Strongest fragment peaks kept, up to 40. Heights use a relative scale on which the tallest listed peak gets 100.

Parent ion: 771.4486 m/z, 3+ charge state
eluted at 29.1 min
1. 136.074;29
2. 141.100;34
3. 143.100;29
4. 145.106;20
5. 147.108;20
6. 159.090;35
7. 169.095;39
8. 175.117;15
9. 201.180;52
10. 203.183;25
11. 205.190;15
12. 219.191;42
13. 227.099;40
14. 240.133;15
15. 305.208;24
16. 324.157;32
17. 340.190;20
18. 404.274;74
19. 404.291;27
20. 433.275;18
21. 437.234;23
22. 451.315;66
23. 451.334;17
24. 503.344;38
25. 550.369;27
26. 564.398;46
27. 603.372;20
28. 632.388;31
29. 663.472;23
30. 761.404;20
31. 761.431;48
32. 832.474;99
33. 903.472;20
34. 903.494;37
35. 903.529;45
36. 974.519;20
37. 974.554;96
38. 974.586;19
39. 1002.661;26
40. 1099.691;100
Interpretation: [iTRAQ8plex]-VVEEAAAPAAPPEIVLK[iTRAQ8plex]
Estimated probability: 0.99
Mods: an iTRAQ 8-plex tag on the N-terminus and an iTRAQ 8-plex tag on K17 | Chemical formula: C92[13C]14H178N24[15N]2O30 | Monoisotopic mass: 2311.3613 Da | Matched intensity: 60% | Backbone bonds with an ion: 12 of 16 | Precursor neutral mass: 2311.324 Da | Residues whose order the peaks leave open: P8-A10, P12-I14
Marked peaks: internal AP-CO = 141.100, internal AP = 169.095, internal PE = 227.099, internal AAP = 240.133, whole tag = 305.208, b1 = 404.274, internal PPEI = 437.234, y1 = 451.315, b2 = 503.344, y2 = 564.398, b3 = 632.388, y3 = 663.472, b4 = 761.431, b5 = 832.474, b6 = 903.494, b7 = 974.554, y6 = 1002.661, y7 = 1099.691

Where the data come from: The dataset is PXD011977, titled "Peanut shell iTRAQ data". Material from Arachis hypogaea was analysed. Sample details: run type: fraction series; material: shell; extract: high-pH reversed-phase peptide fraction; itraq channels: mixed treatment conditions. Digestion enzyme: trypsin. Instrument of acquisition: TripleTOF 5600.